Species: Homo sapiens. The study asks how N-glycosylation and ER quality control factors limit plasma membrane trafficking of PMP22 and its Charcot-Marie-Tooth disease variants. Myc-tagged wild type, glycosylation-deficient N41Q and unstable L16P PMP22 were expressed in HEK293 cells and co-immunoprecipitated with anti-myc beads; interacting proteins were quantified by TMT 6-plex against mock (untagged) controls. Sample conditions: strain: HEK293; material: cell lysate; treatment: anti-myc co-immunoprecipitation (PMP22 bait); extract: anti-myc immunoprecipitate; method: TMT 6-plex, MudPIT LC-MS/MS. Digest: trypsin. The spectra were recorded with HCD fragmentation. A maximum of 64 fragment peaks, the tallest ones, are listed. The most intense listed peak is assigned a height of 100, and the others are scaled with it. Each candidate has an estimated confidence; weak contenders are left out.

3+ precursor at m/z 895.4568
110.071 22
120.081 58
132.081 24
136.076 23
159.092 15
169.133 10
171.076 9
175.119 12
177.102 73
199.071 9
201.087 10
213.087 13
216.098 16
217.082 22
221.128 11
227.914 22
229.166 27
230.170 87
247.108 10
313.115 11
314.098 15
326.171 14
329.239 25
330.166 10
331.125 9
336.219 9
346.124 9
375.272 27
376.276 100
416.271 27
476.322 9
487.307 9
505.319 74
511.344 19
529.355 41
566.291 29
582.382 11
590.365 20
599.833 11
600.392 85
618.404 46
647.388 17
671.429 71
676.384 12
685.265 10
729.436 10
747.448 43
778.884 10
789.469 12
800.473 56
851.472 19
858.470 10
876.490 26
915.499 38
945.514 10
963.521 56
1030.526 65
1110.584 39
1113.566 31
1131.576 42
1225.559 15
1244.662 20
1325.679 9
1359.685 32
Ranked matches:
1. [TMT6plex]-VSIAAEDDTLDNTFSEELEK[TMT6plex], probability 0.99
Modified residues: a TMT 6/10/11-plex tag on the N-terminus and a TMT 6/10/11-plex tag on K20
Chemical formula: C110[13C]8H188N24[15N]2O44
Precursor mass error: +0.1 ppm
Backbone bonds with an ion: 18 of 19
Protein: Centrosome-associated protein 350 (CEP350, Q5VT06)
Protein positions: 2677-2696
Protein's organism: Homo sapiens
Neutral mass: 2683.349 Da
Residues the ladder does not order: N12-T13
Annotation:
110.071 22 none
120.081 58 imm F
132.081 24 none
136.076 23 none
159.092 15 none
169.133 10 none
171.076 9 none
175.119 12 none
177.102 73 none
199.071 9 internal-DT-H2O
201.087 10 internal-AE
213.087 13 none
216.098 16 internal-NT
217.082 22 internal-DT
221.128 11 none
227.914 22 none
229.166 27 none
230.170 87 whole tag
247.108 10 none
313.115 11 internal-DNT-H2O
314.098 15 none
326.171 14 none
329.239 25 b1
330.166 10 internal-DTL
331.125 9 internal-DNT
336.219 9 none
346.124 9 internal-SEE
375.272 27 none
376.276 100 y1
416.271 27 b2
476.322 9 none
487.307 9 y2-H2O
505.319 74 y2
511.344 19 b3-H2O
529.355 41 b3
566.291 29 none
582.382 11 b4-H2O
590.365 20 none
599.833 11 none
600.392 85 b4
618.404 46 y3
647.388 17 none
671.429 71 b5
676.384 12 none
685.265 10 none
729.436 10 y4-H2O
747.448 43 y4
778.884 10 none
789.469 12 none
800.473 56 b6
851.472 19 none
858.470 10 y5-H2O
876.490 26 y5
915.499 38 b7
945.514 10 y6-H2O
963.521 56 y6
1030.526 65 b8
1110.584 39 y7
1113.566 31 b9-H2O
1131.576 42 b9
1225.559 15 none
1244.662 20 b10
1325.679 9 y9
1359.685 32 b11